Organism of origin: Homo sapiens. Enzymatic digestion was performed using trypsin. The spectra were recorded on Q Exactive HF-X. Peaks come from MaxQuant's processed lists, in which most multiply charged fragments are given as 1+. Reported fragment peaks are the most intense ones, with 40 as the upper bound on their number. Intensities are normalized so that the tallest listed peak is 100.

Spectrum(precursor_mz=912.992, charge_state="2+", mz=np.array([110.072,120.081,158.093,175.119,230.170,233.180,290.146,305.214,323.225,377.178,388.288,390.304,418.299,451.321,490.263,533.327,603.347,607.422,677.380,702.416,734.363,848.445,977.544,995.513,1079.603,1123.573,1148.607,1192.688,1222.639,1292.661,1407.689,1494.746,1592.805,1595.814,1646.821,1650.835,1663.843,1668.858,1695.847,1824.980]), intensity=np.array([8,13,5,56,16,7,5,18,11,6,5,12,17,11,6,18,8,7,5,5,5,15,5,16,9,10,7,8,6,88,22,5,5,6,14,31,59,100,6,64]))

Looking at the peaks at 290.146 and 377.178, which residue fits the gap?
The step is 87.032; serine (S) has residue mass 87.032 and matches it.

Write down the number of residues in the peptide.
It contains 14 residues.

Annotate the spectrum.
ion	m/z
y1 +R	175.119
y2 +D	290.146
y3 +S	377.178
y4 +L	490.263
y5 +L	603.347
y6 +V	702.416
y8 +FQ	977.544
y10 +GN	1148.607
y12 +GS	1292.661
y13 +D	1407.689
b1 +[+304.2071]-I	418.299
b2 +D	533.327
b4 +GS	677.380
b6 +GN	848.445
b7 +F	995.513
b8 +Q	1123.573
b9 +V	1222.639
y1-NH3	158.093
a1	390.304
prec	1824.980
imm F	120.081
intact tag	305.214

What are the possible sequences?
[+304.2071]-IDGSGNFQVLLSDR
Estimated confidence: confident, 99%
Other contenders: none found

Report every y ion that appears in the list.
y1, y2, y3, y4, y5, y6, y8, y10, y12 and y13.

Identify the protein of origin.
von Willebrand factor (VWF, P04275), residues 140 to 153.

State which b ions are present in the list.
b1, b2, b4, b6, b7, b8 and b9.